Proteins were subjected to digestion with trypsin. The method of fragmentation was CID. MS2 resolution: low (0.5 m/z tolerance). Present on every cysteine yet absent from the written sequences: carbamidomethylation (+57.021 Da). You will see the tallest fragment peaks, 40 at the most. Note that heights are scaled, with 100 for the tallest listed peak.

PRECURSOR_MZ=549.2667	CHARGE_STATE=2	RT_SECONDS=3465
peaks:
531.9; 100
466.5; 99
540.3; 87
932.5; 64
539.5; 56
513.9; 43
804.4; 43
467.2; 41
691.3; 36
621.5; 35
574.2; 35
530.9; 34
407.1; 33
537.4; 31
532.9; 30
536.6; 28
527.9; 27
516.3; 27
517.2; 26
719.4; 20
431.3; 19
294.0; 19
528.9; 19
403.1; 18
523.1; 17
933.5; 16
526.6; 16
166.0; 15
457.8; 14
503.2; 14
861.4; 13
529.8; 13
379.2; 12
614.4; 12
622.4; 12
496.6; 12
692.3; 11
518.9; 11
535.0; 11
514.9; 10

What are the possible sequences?
1. QYSPSQIGAF [99%]

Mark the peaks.
166.0 y1, 294.0 y3, 379.2 b3, 407.1 y4, 540.3 precursor-H2O^2, 691.3 b6, 692.3 b6 iso1, 719.4 y7, 804.4 b7, 861.4 b8, 932.5 b9, 933.5 b9 iso1

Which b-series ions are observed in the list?
b3, b6, b7, b8 and b9.

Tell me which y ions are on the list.
y1, y3, y4 and y7.

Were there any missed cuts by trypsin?
No site was missed.

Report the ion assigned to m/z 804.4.
m/z 804.4 is due to b7, that is, the first 7 residues (QYSPSQI), charge 1+.